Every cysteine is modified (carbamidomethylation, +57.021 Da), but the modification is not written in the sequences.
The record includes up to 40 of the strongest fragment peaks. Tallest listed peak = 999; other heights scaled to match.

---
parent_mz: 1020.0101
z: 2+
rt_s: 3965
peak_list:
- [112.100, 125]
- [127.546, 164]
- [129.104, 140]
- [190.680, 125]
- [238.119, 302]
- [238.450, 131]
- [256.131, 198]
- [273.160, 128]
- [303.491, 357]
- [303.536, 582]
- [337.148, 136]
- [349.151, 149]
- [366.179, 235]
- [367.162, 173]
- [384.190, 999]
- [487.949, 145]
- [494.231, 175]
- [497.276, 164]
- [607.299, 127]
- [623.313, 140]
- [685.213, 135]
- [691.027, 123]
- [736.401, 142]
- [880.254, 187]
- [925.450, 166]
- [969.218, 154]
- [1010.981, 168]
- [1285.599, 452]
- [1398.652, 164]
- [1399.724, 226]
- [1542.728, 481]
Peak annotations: 494.231 = y4, 1285.599 = y11, 1542.728 = y14 +GSL, 256.131 = b2 +[Acetyl]-VN, 384.190 = b3 +Q, 497.276 = b4 +I, 129.104 = y1-H2O, 238.119 = b2-H2O, 366.179 = b3-H2O, 367.162 = b3-NH3, 623.313 = b6-H2O, 736.401 = b7-H2O
ID: [Acetyl]-VNQIGSLTETFEAIEM[Oxidation]AK, outside chance, 35% or another sequence or form, favoured, 65%
Neutral mass: 2038.006 Da

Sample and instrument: The sample material stems from Cohnella sp. Experimental condition: strain: 56 VKM B-36720; genome: JAZDQE000000000; material: culture supernatant (secretome); extract: in-gel tryptic digest. The enzyme used for digestion was trypsin. Precursors were fragmented using HCD; instrument: Q Exactive HF.